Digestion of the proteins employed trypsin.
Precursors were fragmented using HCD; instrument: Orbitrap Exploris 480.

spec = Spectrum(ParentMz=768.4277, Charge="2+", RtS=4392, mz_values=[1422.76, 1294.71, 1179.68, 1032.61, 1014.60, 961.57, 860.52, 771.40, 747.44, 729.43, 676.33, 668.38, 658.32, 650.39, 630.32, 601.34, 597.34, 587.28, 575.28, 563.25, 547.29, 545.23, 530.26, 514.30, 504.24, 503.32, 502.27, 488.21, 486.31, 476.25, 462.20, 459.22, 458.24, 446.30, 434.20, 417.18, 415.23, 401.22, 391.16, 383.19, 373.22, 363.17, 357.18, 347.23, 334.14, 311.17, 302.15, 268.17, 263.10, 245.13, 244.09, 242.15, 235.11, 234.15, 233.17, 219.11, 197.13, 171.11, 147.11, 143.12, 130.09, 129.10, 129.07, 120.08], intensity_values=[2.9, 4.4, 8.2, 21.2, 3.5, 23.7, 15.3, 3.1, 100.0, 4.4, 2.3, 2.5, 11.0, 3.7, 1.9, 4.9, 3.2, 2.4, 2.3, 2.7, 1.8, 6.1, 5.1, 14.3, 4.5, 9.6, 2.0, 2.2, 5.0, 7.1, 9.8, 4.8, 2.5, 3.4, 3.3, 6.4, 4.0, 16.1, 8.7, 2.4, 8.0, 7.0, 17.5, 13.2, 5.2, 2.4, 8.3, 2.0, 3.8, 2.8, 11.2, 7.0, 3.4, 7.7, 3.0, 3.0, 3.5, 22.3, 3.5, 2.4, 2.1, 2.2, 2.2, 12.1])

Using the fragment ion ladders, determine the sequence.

The precursor m/z of 768.4277 at charge 2+ translates to a neutral mass of 1534.841 Da.

Beginning at water plus a proton (19.018), read the y ions from the C-terminus:
y1 147.11: +128.09 = K
y2 234.15: +87.04 = S
y3 347.23: +113.08 = L/I
y4 446.30: +99.07 = V
y5 503.32: +57.02 = G
y6 650.39: +147.07 = F
y7 747.44: +97.05 = P
y8 860.52: +113.08 = L/I
y9 961.57: +101.05 = T
y10 1032.61: +71.04 = A
y11 1179.68: +147.07 = F
y12 1294.71: +115.03 = D
y? 1422.76: +128.05 = a gap consistent with Q, or A + G
Last y ion to MH+: 113.09 = L/I

b-ion ladder, read starting at the N-terminus, from a single proton (1.007):
b2 171.11: +170.10 = a gap consistent with A + V, or G + L/I
b3 242.15: +71.04 = A
b4 357.18: +115.03 = D
b5 504.24: +147.06 = F
b6 575.28: +71.04 = A
b7 676.33: +101.05 = T

Joining the ladders at b 171.11 and y 1422.76: 57.01 = G

Match: IGADFATIPFGVLSK, calculated mass 1534.840 Da. The ladders do not distinguish L from I.

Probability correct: 0.99
Fragment annotation:
120.08,imm F
129.07,internal-GA
129.10,y1-H2O
130.09,y1-NH3
143.12,a2
147.11,y1
171.11,b2
219.11,internal-FA
234.15,y2
235.11,internal-DF-CO
242.15,b3
244.09,internal-GAD
245.13,internal-PF
263.10,internal-DF
302.15,internal-PFG
334.14,internal-ADF
347.23,y3
357.18,b4
391.16,internal-GADF
401.22,internal-PFGV
415.23,internal-IPFG
446.30,y4
476.25,a5
503.32,y5
504.24,b5
514.30,internal-PFGVL
547.29,a6
575.28,b6
601.34,internal-PFGVLS
650.39,y6
658.32,b7-H2O
676.33,b7
729.43,y7-H2O
747.44,y7
771.40,b8-H2O
860.52,y8
961.57,y9
1014.60,y10-H2O
1032.61,y10
1179.68,y11
1294.71,y12
1422.76,y14